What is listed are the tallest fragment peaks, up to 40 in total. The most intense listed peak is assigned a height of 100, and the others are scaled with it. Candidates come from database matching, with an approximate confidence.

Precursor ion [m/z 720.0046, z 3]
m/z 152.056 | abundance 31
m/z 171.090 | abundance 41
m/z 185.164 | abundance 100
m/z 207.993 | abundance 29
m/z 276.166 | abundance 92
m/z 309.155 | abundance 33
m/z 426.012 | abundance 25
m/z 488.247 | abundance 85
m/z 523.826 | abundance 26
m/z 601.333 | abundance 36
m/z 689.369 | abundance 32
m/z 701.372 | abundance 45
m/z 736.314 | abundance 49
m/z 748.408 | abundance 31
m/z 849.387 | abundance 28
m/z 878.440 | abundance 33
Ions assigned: 276.166 y2 +TR; 488.247 y4 +PD; 601.333 y5 +L; 748.408 y6 +F
Leading candidate: GISVNNSDTETYEFLPDTR
Certainty: 60%
Close rivals: none
Observed mass: 2156.992 Da

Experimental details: Material from Saccharomyces cerevisiae was analysed. Conditions of this sample: strain: BY4741; material: cells; genotype: ARD1-protein A tagged; treatment: bait Ard1p (NatA); extract: IgG affinity purification of translating ribosomes (sel-TRAP). Cleavage enzyme: trypsin. Spectra were recorded on Q Exactive using HCD fragmentation.